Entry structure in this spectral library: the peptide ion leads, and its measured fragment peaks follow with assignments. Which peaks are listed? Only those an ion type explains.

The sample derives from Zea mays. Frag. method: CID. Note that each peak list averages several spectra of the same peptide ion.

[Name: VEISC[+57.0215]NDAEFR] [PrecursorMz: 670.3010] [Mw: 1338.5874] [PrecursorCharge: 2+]
      Mass          I annotation
================================
   998.387        100         y8
  1111.471         40         y9
   751.327         35         y6
   911.353         33         y7
   556.237         18       y9^2
   229.114         16         b2
   522.259         14         y4
   637.286         13         y5
   499.694         10       y8^2
   662.283          9 p-NH3^2 M+1
   621.258          8  y10^2 M+1
   342.195          8         b3
   322.179          8         y2
   620.758          8      y10^2
   661.786          7    p-NH3^2
   981.369          6     y8-NH3
   547.729          6   y9-NH3^2
  1240.512          6        y10
   456.180          6       y7^2
   451.225          6         y3
   523.254          5     y4 M+1
   661.287          5    p-H2O^2
   980.387          4     y8-H2O
   429.222          3         b4
END
P(correct): 99%

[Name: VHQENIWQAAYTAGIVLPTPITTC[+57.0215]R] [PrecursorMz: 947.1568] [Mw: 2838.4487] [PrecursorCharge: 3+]
      Mass          I annotation
================================
   945.469        100         y8
   891.439         43      b16^2
   841.906         30      b15^2
   785.365         30      b14^2
  1058.553         26         y9
  1157.620         18        y10
   748.357         13 b13-H2O^2 M+1
   747.850         12  b13-H2O^2
   747.375         11         y6
   473.238         10       y8^2
   941.474          7    p-NH3^3
   529.779          7       y9^2
   589.282          6      b10^2
   882.926          6  b16-NH3^2
   712.332          5  b12-H2O^2
   756.851          5      b13^2
   670.814          5      b11^2
   537.238          5         y4
  1177.564          5        b10
   833.396          5  b15-NH3^2
   907.430          4         b7
   939.474          4  b17-NH3^2
   553.763          4       b9^2
   848.420          4         y7
   776.363          4  b14-H2O^2
  1327.723          4        y12
   941.136          3    p-H2O^3
END
P(correct): 99%

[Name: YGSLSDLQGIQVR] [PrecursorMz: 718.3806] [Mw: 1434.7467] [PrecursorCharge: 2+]
      Mass          I annotation
================================
  1015.541        100         y9
   572.344         74         y5
   700.399         58         y6
   928.509         51         y8
   813.483         43         y7
   308.118         27         b3
   709.366         21    p-H2O^2
   623.262         20         b6
  1128.624         15        y10
   421.205         13         b4
   605.250         13     b6-H2O
   403.179         12 internal SLSD
  1215.663         12        y11
   402.245         10         y3
   864.400         10         b8
   515.325         10         y4
   736.340         10         b7
   599.327          9  y11-H2O^2
   708.346          9         a7
   998.513          9     y9-NH3
   393.207          9         a4
   508.233          9         b5
   490.221          8     b5-H2O
   290.108          8     b3-H2O
  1034.494          7        b10
   683.379          7     y6-NH3
   274.182          6         y2
   846.392          6     b8-H2O
   921.419          6         b9
  1006.511          4        a10
   221.090          4         b2
END
P(correct): 99%